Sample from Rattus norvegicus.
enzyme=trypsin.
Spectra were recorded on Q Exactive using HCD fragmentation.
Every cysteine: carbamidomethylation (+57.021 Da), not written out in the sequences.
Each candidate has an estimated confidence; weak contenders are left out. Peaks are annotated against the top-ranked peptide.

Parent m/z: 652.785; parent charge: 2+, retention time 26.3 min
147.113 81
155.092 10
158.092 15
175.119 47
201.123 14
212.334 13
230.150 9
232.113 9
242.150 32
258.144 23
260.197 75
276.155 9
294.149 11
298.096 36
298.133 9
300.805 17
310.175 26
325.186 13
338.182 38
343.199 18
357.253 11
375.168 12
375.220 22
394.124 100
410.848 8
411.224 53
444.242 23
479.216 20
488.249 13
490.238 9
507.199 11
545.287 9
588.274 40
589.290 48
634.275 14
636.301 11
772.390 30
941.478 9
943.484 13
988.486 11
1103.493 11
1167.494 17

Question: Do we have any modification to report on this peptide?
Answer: Yes, oxidation on M5.

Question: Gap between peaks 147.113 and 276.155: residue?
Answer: Measured gap 129.042 versus residue mass 129.043: a match to glutamate (E).

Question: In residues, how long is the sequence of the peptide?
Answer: Length: 11 residues.

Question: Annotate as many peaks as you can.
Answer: 147.113 = y1; 276.155 = y2; 444.242 = y4; 545.287 = y5; 1167.494 = y10; 298.096 = b2; 258.144 = y2-H2O; 1103.493 = y10-CH4SO

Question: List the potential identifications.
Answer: HCVTM[Oxidation]DTPAEK
Confidence in the match: secure

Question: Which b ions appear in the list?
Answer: b2.